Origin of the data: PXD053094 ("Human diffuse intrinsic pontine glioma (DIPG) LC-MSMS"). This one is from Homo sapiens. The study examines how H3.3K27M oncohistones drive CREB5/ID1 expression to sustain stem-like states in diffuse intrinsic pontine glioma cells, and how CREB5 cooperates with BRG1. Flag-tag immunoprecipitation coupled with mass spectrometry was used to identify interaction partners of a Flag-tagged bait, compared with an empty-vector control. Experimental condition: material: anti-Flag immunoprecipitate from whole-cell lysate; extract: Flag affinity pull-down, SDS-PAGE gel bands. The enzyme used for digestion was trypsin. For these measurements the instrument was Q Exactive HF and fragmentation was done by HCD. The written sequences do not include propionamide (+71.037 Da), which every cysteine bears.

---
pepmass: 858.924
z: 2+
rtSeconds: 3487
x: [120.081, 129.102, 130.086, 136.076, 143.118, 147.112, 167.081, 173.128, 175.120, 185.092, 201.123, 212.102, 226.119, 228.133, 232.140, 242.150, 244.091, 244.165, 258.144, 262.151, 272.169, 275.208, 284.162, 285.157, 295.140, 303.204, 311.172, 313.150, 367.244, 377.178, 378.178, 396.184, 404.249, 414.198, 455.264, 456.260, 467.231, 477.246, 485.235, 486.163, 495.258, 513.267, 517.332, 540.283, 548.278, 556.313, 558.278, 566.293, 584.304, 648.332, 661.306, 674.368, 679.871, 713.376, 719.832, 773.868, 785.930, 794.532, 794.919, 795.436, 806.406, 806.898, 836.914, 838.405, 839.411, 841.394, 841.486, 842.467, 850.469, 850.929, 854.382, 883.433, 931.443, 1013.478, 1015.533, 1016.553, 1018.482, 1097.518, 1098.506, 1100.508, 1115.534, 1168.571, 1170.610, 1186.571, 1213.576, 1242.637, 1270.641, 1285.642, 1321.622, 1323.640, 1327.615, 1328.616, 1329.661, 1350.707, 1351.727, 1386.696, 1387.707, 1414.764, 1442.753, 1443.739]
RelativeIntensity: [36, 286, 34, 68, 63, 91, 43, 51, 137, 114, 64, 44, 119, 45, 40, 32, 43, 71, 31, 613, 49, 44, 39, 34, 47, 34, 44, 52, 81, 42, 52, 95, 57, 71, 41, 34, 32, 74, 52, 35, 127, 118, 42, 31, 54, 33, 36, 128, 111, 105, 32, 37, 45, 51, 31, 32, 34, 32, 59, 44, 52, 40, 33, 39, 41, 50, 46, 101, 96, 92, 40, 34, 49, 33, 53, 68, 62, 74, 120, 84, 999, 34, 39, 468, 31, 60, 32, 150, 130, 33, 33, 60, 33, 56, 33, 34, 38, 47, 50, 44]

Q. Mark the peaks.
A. y11 at 1115.534 | y2 at 262.151 | y12 at 1186.571 | y13 at 1285.642 | y1 at 175.120 | y11-NH3 at 1098.506 | b6-H2O at 513.267 | internal PS at 185.092 | b7-H2O at 584.304 | y6 at 648.332 | y11-H2O at 1097.518 | b5-H2O at 414.198 | internal TV at 201.123 | y10 at 1018.482 | b4-H2O at 313.150 | internal TV-CO at 173.128 | y9 at 931.443 | b3-H2O at 212.102 | internal PS-H2O at 167.081 | y3 at 377.178 | y14 iso1 at 1387.707 | y14 at 1386.696 | y12-H2O at 1168.571

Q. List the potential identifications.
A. {"AGTTTVAPSAPDISAN(+0.98)SR": "high, 99%"}

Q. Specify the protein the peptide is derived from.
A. Little elongation complex subunit 2 (ICE2, Q659A1), residues 437 to 454.

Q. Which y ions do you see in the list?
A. y1, y2, y3, y6, y9, y10, y11, y12, y13 and y14.

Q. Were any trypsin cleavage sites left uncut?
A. No site was missed.